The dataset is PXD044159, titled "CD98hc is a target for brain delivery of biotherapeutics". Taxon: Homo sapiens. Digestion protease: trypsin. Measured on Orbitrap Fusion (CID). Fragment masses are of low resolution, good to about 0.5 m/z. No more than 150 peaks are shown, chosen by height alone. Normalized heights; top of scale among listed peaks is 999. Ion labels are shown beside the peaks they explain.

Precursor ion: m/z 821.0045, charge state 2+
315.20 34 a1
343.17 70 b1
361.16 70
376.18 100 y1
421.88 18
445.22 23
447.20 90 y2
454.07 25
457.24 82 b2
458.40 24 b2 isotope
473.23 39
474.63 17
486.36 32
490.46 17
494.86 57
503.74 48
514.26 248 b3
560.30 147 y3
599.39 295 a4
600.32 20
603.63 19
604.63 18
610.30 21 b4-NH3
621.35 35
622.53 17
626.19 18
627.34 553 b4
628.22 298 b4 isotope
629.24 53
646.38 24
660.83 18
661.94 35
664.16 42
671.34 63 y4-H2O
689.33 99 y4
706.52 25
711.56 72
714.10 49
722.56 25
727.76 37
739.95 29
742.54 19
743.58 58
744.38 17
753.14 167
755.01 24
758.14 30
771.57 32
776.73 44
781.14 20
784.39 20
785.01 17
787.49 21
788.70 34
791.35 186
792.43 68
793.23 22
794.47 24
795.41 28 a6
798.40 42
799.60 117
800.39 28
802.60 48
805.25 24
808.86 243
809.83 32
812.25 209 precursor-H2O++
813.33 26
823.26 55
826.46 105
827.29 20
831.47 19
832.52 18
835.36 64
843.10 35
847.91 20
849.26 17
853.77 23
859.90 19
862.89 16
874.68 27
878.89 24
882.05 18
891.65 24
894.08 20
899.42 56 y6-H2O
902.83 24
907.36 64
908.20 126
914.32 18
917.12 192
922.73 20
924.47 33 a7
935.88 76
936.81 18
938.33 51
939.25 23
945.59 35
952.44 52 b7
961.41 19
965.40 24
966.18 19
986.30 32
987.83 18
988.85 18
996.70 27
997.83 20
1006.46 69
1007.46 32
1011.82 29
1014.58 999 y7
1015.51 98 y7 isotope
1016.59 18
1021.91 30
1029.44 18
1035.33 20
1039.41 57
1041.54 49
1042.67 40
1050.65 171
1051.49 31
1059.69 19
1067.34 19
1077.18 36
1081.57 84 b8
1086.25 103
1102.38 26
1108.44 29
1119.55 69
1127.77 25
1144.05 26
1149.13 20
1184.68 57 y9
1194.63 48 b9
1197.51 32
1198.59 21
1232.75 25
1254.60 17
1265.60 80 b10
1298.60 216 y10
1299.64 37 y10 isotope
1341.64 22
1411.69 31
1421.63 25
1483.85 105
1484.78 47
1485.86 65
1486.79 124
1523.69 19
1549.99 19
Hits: {"(tmt)-INGIPVEELAK(tmt)": "very high"}
Elemental formula: C69[13C]8H131N15[15N]2O21; Theoretical neutral mass: 1639.9915 Da; Precursor error: +1.8 ppm; Matched intensity: 45%; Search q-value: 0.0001; Organism: Homo sapiens; Measured neutral mass: 1639.994 Da; Order not shown by the fragments: P5-E7